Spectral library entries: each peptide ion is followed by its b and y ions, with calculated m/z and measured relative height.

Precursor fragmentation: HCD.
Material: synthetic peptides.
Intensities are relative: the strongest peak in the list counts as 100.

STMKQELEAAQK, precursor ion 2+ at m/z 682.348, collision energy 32
147.113|45 [y(1)+] 189.087|41 [b(2)+] 275.171|37 [y(2)+]
320.127|5 [b(3)+] 346.208|43 [y(3)+] 409.707|4 [b(7)++]
417.246|64 [y(4)+] 448.222|10 [b(4)+] 474.229|18 [b(8)++]
509.747|11 [b(9)++] 522.788|52 [y(9)++] 545.266|3 [b(10)++]
546.288|34 [y(5)+] 576.281|31 [b(5)+] 588.308|38 [y(10)++]
638.832|13 [y(11)++] 659.372|44 [y(6)+] 705.324|26 [b(6)+]
788.415|68 [y(7)+] 818.408|16 [b(7)+] 916.473|100 [y(8)+]
947.450|18 [b(8)+] 1018.487|17 [b(9)+] 1044.568|47 [y(9)+]
1089.525|18 [b(10)+] 1175.609|15 [y(10)+] 1217.583|5 [b(11)+]

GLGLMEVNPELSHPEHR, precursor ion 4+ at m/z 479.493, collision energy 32
171.113|27 [b(2)+] 175.119|17 [y(1)+] 228.134|14 [b(3)+]
269.640|17 [y(4)++] 312.178|25 [y(2)+] 338.170|10 [y(5)++]
341.218|5 [b(4)+] 367.853|31 [y(9)+++] 381.686|6 [y(6)++]
438.228|21 [y(7)++] 441.220|4 [y(3)+] 472.259|3 [b(5)+]
502.749|14 [y(8)++] 538.273|71 [y(4)+] 551.275|100 [y(9)++]
601.301|6 [b(6)+] 608.297|22 [y(10)++] 657.831|10 [y(11)++]
675.332|17 [y(5)+] 700.370|2 [b(7)+] 722.352|7 [y(12)++]
762.364|24 [y(6)+] 787.873|4 [y(13)++] 875.448|16 [y(7)+]
1004.491|5 [y(8)+] 1101.544|10 [y(9)+] 1215.587|1 [y(10)+]

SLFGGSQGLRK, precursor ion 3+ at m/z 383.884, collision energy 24
201.123|10 [b(2)+] 344.709|2 [y(6)++] 373.219|6 [y(7)++]
401.730|27 [y(8)++] 473.319|5 [y(4)+] 475.264|100 [y(9)++]
531.806|2 [y(10)++] 601.378|2 [y(5)+] 688.410|1 [y(6)+]
745.432|3 [y(7)+] 802.453|4 [y(8)+]

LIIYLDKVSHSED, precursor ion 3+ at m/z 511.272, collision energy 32
134.045|66 [y(1)+] 227.175|100 [b(2)+] 244.093|7 [y(4)++]
263.087|6 [y(2)+] 340.259|7 [b(3)+] 350.119|16 [y(3)+]
458.704|6 [y(8)++] 487.178|30 [y(4)+] 515.246|39 [y(9)++]
574.210|49 [y(5)+] 596.778|99 [y(10)++] 653.320|91 [y(11)++]
673.279|26 [y(6)+] 709.862|16 [y(12)++] 731.434|13 [b(6)+]
801.374|31 [y(7)+] 916.401|61 [y(8)+] 1029.485|79 [y(9)+]
1192.548|36 [y(10)+]

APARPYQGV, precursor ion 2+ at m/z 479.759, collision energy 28
118.086|19 [y(1)+] 169.097|19 [b(2)+] 175.108|52 [y(2)+]
240.134|5 [b(3)+] 303.166|8 [y(3)+] 328.679|3 [b(6)++]
392.709|34 [b(7)++] 396.235|27 [b(4)+] 421.219|20 [b(8)++]
444.240|100 [y(8)++] 493.288|1 [b(5)+] 563.282|13 [y(5)+]
656.352|37 [b(6)+] 719.383|13 [y(6)+] 784.410|71 [b(7)+]
790.421|66 [y(7)+] 841.432|30 [b(8)+] 887.473|25 [y(8)+]

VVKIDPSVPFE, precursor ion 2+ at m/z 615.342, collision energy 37
148.060|25 [y(1)+] 199.144|8 [b(2)+] 295.129|81 [y(2)+]
327.239|9 [b(3)+] 392.182|100 [y(3)+] 440.323|14 [b(4)+]
491.250|3 [y(4)+] 555.350|27 [b(5)+] 652.403|5 [b(6)+]
675.335|2 [y(6)+] 739.435|12 [b(7)+] 838.503|26 [b(8)+]
1130.609|2 [y(10)+]

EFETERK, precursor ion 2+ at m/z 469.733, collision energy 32
147.113|11 [y(1)+] 267.156|9 [y(4)++] 277.118|17 [b(2)+]
303.214|37 [y(2)+] 331.677|9 [y(5)++] 405.211|36 [y(6)++]
432.257|20 [y(3)+] 533.304|90 [y(4)+] 662.347|100 [y(5)+]
792.352|7 [b(6)+]

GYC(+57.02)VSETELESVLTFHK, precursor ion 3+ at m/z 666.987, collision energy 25
147.113|3 [y(1)+] 221.092|20 [b(2)+] 284.172|5 [y(2)+]
381.123|42 [b(3)+] 416.240|2 [y(7)++] 431.240|5 [y(3)+]
480.191|5 [b(4)+] 480.761|1 [y(8)++] 532.288|12 [y(4)+]
537.303|2 [y(9)++] 567.223|2 [b(5)+] 601.824|2 [y(10)++]
645.372|13 [y(5)+] 652.348|13 [y(11)++] 716.870|11 [y(12)++]
744.440|5 [y(6)+] 760.386|100 [y(13)++] 809.920|67 [y(14)++]
831.472|14 [y(7)+] 889.935|76 [y(15)++] 960.515|12 [y(8)+]
1073.599|7 [y(9)+] 1202.642|3 [y(10)+] 1303.689|3 [y(11)+]
1519.764|2 [y(13)+]

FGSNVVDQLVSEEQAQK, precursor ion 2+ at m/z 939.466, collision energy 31
147.113|8 [y(1)+] 205.097|16 [b(2)+] 275.171|13 [y(2)+]
292.129|8 [b(3)+] 346.208|25 [y(3)+] 406.172|28 [b(4)+]
474.267|26 [y(4)+] 505.241|54 [b(5)+] 603.310|30 [y(5)+]
604.309|20 [b(6)+] 719.336|7 [b(7)+] 732.352|19 [y(6)+]
819.384|100 [y(7)+] 847.394|5 [b(8)+] 918.453|65 [y(8)+]
960.479|8 [b(9)+] 1031.537|37 [y(9)+] 1059.547|3 [b(10)+]
1159.595|21 [y(10)+] 1274.622|64 [y(11)+] 1275.622|25 [b(12)+]
1373.691|59 [y(12)+] 1472.759|8 [y(13)+]

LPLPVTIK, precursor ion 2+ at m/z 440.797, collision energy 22
147.113|2 [y(1)+] 211.144|20 [b(2)+] 324.228|6 [b(3)+]
335.729|5 [y(6)++] 384.255|100 [y(7)++] 557.366|20 [y(5)+]
670.450|11 [y(6)+] 767.503|11 [y(7)+]

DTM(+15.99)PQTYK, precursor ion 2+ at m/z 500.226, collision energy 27
147.113|10 [y(1)+] 217.082|10 [b(2)+] 310.176|4 [y(2)+]
364.117|11 [b(3)+] 392.189|24 [y(6)++] 411.224|5 [y(3)+]
636.335|100 [y(5)+] 783.371|23 [y(6)+]

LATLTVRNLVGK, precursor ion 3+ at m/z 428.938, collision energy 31
147.113|24 [y(1)+] 185.128|33 [b(2)+] 204.134|68 [y(2)+]
286.176|4 [b(3)+] 303.203|14 [y(3)+] 393.253|4 [y(7)++]
416.287|2 [y(4)+] 435.264|2 [b(8)++] 443.777|31 [y(8)++]
491.806|2 [b(9)++] 500.319|32 [y(9)++] 530.330|2 [y(5)+]
550.843|100 [y(10)++] 586.362|83 [y(11)++] 686.431|8 [y(6)+]
785.499|8 [y(7)+] 869.520|17 [b(8)+] 886.547|28 [y(8)+]
999.631|6 [y(9)+]

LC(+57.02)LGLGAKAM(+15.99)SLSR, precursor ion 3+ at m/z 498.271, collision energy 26
274.122|35 [b(2)+] 387.206|4 [b(3)+] 404.721|3 [y(7)++]
440.239|2 [y(8)++] 444.228|3 [b(4)+] 462.267|2 [y(4)+]
468.750|21 [y(9)++] 525.292|11 [y(10)++] 553.803|66 [y(11)++]
609.302|2 [y(5)+] 610.345|100 [y(12)++] 616.331|2 [b(12)++]
680.340|6 [y(6)+] 690.360|29 [y(13)++] 808.435|3 [y(7)+]
936.493|2 [y(9)+]